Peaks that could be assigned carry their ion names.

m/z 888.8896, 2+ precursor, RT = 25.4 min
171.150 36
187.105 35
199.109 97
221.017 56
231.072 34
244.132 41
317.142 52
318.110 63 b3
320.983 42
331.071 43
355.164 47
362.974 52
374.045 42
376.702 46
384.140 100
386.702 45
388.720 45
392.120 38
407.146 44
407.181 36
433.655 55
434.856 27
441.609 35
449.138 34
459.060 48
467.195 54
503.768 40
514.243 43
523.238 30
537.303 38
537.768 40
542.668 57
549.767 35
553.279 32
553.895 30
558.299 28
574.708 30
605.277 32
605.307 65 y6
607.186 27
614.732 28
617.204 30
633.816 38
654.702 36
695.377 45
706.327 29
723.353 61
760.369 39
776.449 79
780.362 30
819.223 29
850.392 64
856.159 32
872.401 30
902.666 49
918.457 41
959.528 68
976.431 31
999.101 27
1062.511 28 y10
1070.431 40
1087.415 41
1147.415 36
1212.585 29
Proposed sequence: MADPEGNQETVNSSAAR
Conf.: toss-up
Alternative assignments: none close
Observed mass: 1775.765 Da

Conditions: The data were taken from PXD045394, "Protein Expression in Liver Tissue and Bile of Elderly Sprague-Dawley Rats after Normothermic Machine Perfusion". Organism of origin: Rattus norvegicus. The study asks how donor age affects liver graft quality during normothermic ex vivo machine perfusion. Livers from 3- and 12-month-old rats were either perfused for 6 hours at 37 °C or kept in static cold storage as reference (6 per group). Liver tissue and bile after perfusion were analysed by label-free proteomics. Sample conditions: strain: Sprague-Dawley; material: liver tissue. Digested with trypsin. The spectra were recorded on impact II.